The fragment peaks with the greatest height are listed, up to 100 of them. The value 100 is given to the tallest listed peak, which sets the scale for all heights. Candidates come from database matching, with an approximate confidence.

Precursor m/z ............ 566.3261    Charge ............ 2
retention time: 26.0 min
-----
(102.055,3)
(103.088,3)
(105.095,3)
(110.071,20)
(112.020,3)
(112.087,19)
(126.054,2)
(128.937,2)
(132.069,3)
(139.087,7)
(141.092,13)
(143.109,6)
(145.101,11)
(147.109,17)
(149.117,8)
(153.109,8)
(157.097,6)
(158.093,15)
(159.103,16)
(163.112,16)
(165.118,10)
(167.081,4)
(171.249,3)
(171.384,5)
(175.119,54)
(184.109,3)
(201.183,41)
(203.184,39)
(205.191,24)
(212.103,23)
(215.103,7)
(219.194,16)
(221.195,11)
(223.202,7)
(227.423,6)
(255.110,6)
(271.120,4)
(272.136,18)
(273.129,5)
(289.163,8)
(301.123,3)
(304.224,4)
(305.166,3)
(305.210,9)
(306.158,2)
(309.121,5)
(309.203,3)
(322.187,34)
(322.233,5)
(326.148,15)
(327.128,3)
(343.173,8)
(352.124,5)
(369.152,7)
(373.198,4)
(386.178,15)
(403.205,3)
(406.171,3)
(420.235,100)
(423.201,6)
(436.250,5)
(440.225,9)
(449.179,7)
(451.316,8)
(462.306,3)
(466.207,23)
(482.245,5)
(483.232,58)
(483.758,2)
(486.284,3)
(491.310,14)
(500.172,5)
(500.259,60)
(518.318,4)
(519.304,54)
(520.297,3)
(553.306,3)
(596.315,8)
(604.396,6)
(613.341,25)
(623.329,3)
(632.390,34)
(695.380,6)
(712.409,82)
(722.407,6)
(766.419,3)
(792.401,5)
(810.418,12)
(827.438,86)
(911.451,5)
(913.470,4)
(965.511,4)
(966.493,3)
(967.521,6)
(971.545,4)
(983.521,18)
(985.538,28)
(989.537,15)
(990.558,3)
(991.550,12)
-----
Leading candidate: [+304.2054]-DVLPNNR 99%
Precursor error: +2.3 ppm
Bonds covered: 6 of 6
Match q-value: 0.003
Peak annotations: imm R-NH3 (112.087), y1-NH3 (158.093), y1 (175.119), int(PN-CO) (184.109), int(PN) (212.103), y2-NH3 (272.136), y2 (289.163), whole tag (305.210), int(PNN) (326.148), y3-NH3 (386.178), y3 (403.205), b1 (420.235), y4-H2O (482.245), y4-NH3 (483.232), a2 (491.310), y4 (500.259), b2 (519.304), y5-NH3 (596.315), a3 (604.396), y5 (613.341), b3 (632.390), y6-NH3 (695.380), y6 (712.409)

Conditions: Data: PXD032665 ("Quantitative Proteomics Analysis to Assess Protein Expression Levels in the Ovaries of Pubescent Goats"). The specimen is from Capra hircus. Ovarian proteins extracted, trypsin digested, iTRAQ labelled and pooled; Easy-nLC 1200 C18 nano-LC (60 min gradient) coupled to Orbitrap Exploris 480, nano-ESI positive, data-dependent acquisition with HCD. The protein sample was treated with trypsin for digestion.